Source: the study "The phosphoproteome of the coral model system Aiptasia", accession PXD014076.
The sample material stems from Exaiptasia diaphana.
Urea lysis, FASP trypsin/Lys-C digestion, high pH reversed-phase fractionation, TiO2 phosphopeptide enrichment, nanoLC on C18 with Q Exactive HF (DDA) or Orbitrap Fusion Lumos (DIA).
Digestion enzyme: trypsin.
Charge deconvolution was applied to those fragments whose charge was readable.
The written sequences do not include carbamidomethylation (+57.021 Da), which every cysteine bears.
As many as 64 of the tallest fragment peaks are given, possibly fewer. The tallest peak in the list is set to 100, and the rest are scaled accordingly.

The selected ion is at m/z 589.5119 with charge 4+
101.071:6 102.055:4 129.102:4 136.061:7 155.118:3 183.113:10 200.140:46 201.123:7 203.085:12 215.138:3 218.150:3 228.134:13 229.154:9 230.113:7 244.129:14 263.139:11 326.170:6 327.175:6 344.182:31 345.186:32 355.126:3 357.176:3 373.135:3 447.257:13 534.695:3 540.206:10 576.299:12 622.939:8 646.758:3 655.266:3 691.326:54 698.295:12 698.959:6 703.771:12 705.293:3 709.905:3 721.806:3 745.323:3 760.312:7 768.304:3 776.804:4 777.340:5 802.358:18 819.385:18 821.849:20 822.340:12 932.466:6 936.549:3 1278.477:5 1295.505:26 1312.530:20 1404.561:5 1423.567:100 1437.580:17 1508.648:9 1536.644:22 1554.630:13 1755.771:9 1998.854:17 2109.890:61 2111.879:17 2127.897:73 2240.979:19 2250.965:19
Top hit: NLEDQLAETQDQLQDETQAK, carrying a calcium ion in place of two protons (+37.947 Da) at an undetermined site
Estimated confidence: probable, 90%
What each peak is:
m/z 1423.567: b12
m/z 2127.897: y18
m/z 2109.890: y18-H2O
m/z 691.326: y6
m/z 200.140: a2
m/z 1295.505: b11
m/z 1536.644: b13
m/z 821.849: y14^2
m/z 2240.979: y19
m/z 802.358: y7-NH3
m/z 819.385: y7
m/z 1998.854: y17
m/z 1554.630: y13-NH3
m/z 228.134: b2
m/z 447.257: y4
m/z 576.299: y5
m/z 1508.648: a13
m/z 1755.771: y15
m/z 230.113: int TQ
m/z 201.123: y2-NH3
m/z 101.071: Imm-Q
m/z 932.466: y8
m/z 1278.477: b11-NH3
m/z 102.055: Imm-E
m/z 129.102: y1-H2O
m/z 218.150: y2
m/z 355.126: int EDQ-H2O
m/z 721.806: y12^2
m/z 357.176: b3
m/z 373.135: int EDQ